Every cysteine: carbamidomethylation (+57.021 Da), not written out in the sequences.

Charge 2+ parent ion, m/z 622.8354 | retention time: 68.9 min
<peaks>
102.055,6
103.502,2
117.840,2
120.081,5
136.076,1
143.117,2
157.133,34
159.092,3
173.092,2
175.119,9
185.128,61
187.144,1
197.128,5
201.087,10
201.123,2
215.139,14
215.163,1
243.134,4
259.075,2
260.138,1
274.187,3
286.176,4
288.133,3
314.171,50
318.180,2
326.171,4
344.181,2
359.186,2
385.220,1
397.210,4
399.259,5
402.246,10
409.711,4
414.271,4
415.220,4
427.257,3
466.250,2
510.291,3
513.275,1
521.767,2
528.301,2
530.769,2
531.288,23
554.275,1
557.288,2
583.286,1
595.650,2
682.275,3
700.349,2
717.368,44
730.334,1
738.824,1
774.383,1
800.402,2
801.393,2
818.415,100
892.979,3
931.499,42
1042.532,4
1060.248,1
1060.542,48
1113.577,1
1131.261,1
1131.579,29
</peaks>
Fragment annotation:
  818.415 y6
  185.128 b2
  314.171 b3
  1060.542 y8
  717.368 y5
  931.499 y7
  157.133 a2
  1131.579 y9
  531.288 y4
  215.139 internal IT
  201.087 internal AE
  402.246 y3
  175.119 y1
  102.055 E immonium
  399.259 a4
  197.128 internal IT-H2O
  286.176 a3
  1042.532 y8-H2O
  326.171 internal EIT-H2O
  243.134 internal EI
  409.711 y6(2+)
  415.220 internal AEIT
  274.187 y2
  427.257 b4
  288.133 internal TW
  510.291 b5-H2O
  159.092 W immonium
  528.301 b5
  530.769 y8(2+)
  800.402 y6-H2O
  173.092 internal AE-CO
  359.186 y5(2+)
  801.393 y6-NH3
  344.181 internal EIT
  466.250 y7(2+)
  521.767 y8-H2O(2+)
  557.288 y9-H2O(2+)
  187.144 internal IT-CO
  260.138 internal TW-CO
  513.275 y4-H2O
  1113.577 y9-H2O
  385.220 y3-NH3
Call: IAEITWEQVR
Posterior probability: 99%
Formula: C56H89N15O17
Calculated monoisotopic mass: 1243.6561 Da
Precursor mass error: +0.1 ppm
Bonds covered: 9 of 9
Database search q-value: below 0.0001
Protein match: Large ribosomal subunit protein uL11 (rplK, A0A3E4L209)
Species: Bacteroides intestinalis
Residues the ladder does not order: none

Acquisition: The proteins underwent trypsin digestion. The measurements used Orbitrap Exploris 480 as the mass spectrometer and HCD for fragmentation.